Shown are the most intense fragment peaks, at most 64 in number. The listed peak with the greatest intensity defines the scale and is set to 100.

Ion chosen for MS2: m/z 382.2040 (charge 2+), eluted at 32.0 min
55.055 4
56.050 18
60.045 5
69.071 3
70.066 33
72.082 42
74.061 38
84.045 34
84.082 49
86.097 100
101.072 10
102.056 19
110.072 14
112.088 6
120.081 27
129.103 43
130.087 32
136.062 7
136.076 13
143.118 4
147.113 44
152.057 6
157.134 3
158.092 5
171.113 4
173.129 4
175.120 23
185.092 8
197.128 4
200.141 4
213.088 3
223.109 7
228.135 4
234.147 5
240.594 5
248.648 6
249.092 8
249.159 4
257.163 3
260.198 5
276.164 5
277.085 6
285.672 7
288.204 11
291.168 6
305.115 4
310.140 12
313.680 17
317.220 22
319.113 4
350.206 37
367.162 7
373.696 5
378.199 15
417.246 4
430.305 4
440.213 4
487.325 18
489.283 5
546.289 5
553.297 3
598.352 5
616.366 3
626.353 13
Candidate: M[Oxidation]EGIGLK - very strong, 99%
Modified residues: oxidation on M1
Elemental formula: C32H58N8O11S
Monoisotopic mass: 762.3946 Da
Mass error: -1.5 ppm
Bond coverage: 6 of 6
Precursor neutral mass: 762.393 Da
Residues whose order the peaks leave open: none
Fragment ions: 84.045 -> E-H2O immonium, 84.082 -> K-NH3 immonium, 86.097 -> L/I immonium, 102.056 -> E immonium, 129.103 -> y1-H2O, 130.087 -> y1-NH3, 147.113 -> y1, 213.088 -> b2-CH4SO, 228.135 -> int. GIG, 249.092 -> a2, 260.198 -> y2, 277.085 -> b2, 317.220 -> y3, 350.206 -> parent-CH4SO(2+), 373.696 -> parent-NH3(2+), 430.305 -> y4, 440.213 -> b5-CH4SO, 487.325 -> y5, 553.297 -> b6-CH4SO, 598.352 -> y6-H2O, 616.366 -> y6

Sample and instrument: Sample organism: Homo sapiens. Proteins were cut into peptides with trypsin. Fragmentation mode: HCD.